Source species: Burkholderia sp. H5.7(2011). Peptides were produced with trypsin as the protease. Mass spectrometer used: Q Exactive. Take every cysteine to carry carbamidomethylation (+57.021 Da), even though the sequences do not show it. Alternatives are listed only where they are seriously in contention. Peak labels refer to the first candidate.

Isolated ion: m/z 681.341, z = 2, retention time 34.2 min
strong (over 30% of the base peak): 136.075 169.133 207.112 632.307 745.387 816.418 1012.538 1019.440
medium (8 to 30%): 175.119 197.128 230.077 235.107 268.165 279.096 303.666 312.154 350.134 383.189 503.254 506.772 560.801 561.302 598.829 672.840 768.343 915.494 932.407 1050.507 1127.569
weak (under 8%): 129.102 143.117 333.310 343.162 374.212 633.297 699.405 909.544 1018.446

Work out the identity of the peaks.
immonium Y: 136.08
int. PV-CO: 169.13
y1: 175.12
int. PV: 197.13
a2: 207.11
b2: 235.11
int. YD: 279.10
int. DPV: 312.15
b3: 350.13
int. DPVA: 383.19
y9²⁺: 506.77
precursor-NH3²⁺: 672.84
y6: 745.39
y7: 816.42
y8: 915.49
y9: 1012.54
y10: 1127.57

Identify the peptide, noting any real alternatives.
AYDPVAVDEARR
Assignment confidence: very high, 99%

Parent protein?
UDP-glucose 6-dehydrogenase (DM43_2871, A0AA88Z9E9, Burkholderia cepacia), residues 362 to 373 (not unique: other genes encoding it, 6).

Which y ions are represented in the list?
y1, y6, y7, y8, y9 and y10.

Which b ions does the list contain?
b2 and b3.

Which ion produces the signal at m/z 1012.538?
The ion y9 gives the peak at m/z 1012.538; it corresponds to the last 9 residues (PVAVDEARR), charge 1+.